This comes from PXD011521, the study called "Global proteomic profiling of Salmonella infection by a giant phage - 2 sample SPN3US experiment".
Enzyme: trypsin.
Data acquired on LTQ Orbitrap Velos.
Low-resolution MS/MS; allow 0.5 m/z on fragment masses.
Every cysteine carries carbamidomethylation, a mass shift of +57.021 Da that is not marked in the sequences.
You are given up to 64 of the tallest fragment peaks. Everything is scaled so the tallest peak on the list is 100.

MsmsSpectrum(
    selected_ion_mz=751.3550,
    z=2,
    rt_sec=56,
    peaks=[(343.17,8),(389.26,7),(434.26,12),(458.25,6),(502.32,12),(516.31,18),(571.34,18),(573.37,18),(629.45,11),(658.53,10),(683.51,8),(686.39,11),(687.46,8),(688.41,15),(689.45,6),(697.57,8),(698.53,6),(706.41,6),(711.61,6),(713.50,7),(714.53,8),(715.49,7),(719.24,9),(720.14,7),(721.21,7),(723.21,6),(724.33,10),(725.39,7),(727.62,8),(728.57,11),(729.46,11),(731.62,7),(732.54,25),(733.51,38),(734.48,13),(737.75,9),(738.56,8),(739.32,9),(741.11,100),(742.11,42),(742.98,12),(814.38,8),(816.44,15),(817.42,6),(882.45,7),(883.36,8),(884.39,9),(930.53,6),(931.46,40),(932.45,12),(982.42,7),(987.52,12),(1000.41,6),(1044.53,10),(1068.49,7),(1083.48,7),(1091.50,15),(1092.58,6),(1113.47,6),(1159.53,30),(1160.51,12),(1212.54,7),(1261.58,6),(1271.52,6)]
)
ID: DAGVDIDAGN[Deamidated]ALVDR
Estimated confidence: 0.99
PTMs: deamidation on N10 | Formula: C61H100N18O26 | Error: -6.8 ppm | Matched intensity: 35% | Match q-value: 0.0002 | Stretches of unproven order: D1-A2, G3-V4, A8-G9, D14-R15
Labelled peaks:
389.26 y3
502.32 y4
573.37 y5
688.41 y6
816.44 y8
931.46 y9
1044.53 y10
1159.53 y11
658.53 y13^2+
343.17 b4
458.25 b5
571.34 b6
686.39 b7
814.38 b9
1000.41 b11
1113.47 b12
1212.54 b13
739.32 b8-18
982.42 b11-18
689.45 y6 isotope
817.42 y8 isotope
932.45 y9 isotope
1160.51 y11 isotope